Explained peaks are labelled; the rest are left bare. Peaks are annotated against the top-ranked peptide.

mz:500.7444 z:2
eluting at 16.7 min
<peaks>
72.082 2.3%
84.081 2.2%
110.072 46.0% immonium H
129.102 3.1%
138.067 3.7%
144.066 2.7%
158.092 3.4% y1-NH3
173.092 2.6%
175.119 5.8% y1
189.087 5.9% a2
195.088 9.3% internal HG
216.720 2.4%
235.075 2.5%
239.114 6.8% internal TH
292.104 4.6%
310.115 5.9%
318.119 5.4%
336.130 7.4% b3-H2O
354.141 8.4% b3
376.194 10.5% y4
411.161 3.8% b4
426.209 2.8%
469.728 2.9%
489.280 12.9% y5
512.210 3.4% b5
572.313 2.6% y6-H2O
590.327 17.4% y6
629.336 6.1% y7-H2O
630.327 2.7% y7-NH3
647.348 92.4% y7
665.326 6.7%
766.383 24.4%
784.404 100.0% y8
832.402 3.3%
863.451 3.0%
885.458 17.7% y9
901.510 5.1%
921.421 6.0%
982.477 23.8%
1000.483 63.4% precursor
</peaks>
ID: DTHGTLGSGR - 99%
Modifications: none
Chemical formula: C39H65N15O16
Monoisotopic mass: 999.4734 Da
Mass error: +0.9 ppm
Cleavages seen: 7 of 9
From protein: MAP/microtubule affinity-regulating kinase 4 (MARK4, Q96L34)
Protein's organism: Homo sapiens
Measured neutral mass: 999.474 Da
Stretches of unproven order: G7-G9

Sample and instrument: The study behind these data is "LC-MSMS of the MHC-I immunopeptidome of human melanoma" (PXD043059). Organism(s): Homo sapiens. Sample details: extract: MHC class I immunoprecipitated peptides. The peptides were not produced by a protease digestion step. Data were collected on orbitrap.